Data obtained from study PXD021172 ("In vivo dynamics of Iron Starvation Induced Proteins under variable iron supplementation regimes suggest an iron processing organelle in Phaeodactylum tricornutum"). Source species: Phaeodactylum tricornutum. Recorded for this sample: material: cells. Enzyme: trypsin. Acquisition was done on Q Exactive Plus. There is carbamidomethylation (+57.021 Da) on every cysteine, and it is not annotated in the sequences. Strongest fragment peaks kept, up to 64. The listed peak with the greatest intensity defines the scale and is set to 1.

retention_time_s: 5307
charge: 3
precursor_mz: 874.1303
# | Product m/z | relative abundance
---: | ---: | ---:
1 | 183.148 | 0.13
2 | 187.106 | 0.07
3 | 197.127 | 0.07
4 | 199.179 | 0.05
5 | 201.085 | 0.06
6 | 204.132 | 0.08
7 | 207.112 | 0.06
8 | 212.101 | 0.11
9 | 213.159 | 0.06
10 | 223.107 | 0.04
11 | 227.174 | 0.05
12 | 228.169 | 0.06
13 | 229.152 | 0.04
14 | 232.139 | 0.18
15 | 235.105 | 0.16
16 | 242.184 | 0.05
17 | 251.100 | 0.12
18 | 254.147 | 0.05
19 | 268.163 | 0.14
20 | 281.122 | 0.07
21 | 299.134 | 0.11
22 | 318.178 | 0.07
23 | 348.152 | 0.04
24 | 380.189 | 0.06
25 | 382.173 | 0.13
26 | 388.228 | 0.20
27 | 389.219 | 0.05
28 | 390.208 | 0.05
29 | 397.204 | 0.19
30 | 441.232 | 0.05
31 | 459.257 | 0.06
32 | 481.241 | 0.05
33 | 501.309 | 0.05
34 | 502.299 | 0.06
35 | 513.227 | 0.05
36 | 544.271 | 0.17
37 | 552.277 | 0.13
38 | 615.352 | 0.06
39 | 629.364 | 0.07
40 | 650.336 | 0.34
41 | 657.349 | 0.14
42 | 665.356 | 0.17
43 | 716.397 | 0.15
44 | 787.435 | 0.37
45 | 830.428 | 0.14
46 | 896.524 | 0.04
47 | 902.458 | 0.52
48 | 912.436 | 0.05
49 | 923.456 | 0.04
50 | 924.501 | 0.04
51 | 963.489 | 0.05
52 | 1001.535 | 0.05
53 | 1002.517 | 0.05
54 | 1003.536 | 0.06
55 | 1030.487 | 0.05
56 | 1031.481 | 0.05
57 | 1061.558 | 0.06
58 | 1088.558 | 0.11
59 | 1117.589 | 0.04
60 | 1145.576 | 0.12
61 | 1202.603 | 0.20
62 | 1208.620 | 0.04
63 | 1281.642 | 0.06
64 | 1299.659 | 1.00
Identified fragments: [(1299.659, "y14"), (902.458, "y9"), (787.435, "y8"), (650.336, "y14^2"), (388.228, "y4"), (1202.603, "y13"), (397.204, "internal-PVAE"), (232.139, "y2"), (544.271, "internal-PVAEF"), (665.356, "b6"), (235.105, "b2"), (716.397, "y7"), (268.163, "internal-PVA"), (382.173, "b3"), (552.277, "b5"), (1145.576, "y12"), (212.101, "internal-PGG"), (299.134, "internal-PGGS"), (1088.558, "y11"), (187.106, "internal-SV"), (318.178, "internal-AFV"), (197.127, "internal-PV"), (201.085, "internal-AE"), (207.112, "a2"), (1281.642, "y14-H2O"), (615.352, "y6"), (1061.558, "b10"), (513.227, "internal-PGGSVD"), (501.309, "y5"), (481.241, "b4"), (1001.535, "y10"), (348.152, "internal-AEF"), (1208.620, "b11")]
Ranking:
  YAFVALPVAEFLPGGSVDATNIGVGR, probability 0.99
Elemental formula: C121H186N30O35; Calculated mass: 2619.3697 Da; Precursor mass error: -0.2 ppm; Backbone bonds with an ion: 19 of 25; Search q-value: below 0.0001; Precursor neutral mass: 2619.369 Da; Residues whose order the peaks leave open: Y1-A2, P7-E10, G23-V24, G25-R26